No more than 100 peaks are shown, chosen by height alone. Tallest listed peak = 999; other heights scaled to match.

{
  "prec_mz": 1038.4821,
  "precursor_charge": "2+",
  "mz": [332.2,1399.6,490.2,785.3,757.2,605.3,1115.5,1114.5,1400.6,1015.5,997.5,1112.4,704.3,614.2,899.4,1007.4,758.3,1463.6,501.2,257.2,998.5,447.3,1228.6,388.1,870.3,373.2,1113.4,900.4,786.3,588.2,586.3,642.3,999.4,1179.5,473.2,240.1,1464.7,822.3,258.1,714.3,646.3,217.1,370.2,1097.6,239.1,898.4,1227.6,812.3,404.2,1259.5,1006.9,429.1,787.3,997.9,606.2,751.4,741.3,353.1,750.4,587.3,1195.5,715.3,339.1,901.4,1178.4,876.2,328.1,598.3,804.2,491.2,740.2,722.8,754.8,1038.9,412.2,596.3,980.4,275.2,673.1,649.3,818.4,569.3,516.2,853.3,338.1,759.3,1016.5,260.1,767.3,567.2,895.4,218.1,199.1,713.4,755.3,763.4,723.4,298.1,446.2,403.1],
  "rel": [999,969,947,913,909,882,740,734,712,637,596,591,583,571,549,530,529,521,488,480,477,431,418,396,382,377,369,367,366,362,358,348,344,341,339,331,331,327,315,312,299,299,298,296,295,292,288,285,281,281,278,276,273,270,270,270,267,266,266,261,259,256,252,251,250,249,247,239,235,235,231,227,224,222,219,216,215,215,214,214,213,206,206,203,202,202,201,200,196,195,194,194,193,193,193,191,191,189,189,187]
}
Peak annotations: 199.1 is b2-H2O; 217.1 is b2; 257.2 is y2-H2O; 275.2 is y2; 328.1 is b3-H2O; 332.2 is y3; 403.1 is y4; 429.1 is b4-H2O; 447.3 is b4; 490.2 is y5; 491.2 is y5 M+1; 516.2 is b5-H2O; 605.3 is y6; 606.2 is y6 M+1; 646.3 is y12^2+; 704.3 is y7; 757.2 is a7; 767.3 is b7-H2O; 785.3 is b7; 786.3 is b7 M+1; 898.4 is b8; 980.4 is b9-NH3; 997.5 is b9; 1112.4 is b10; 1113.4 is b10 M+1; 1178.4 is y11; 1259.5 is b11
Plausible peptides:
1. DTETSNHLVDM(ox)IVDSAGQK, 99%
Molecular formula: C84H138N24O35S
Theoretical neutral mass: 2074.9477 Da
Error: +0.9 ppm
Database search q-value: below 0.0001
From protein: 6-phosphogluconate dehydrogenase, decarboxylating (Tery_1834, Q114I4)
Residues: 244-262
Organism: Trichodesmium erythraeum
Measured neutral mass: 2074.950 Da
Residues the ladder does not order: D1-T2, E3-T4, S5-H7, Q18-K19

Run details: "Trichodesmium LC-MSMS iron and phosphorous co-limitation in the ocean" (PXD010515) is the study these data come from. Taxon: Trichodesmium erythraeum IMS101. Conditions of this sample: strain: IMS101. The proteins were cleaved with trypsin. Instrument = Orbitrap Fusion. Low-resolution MS/MS; allow 0.5 m/z on fragment masses.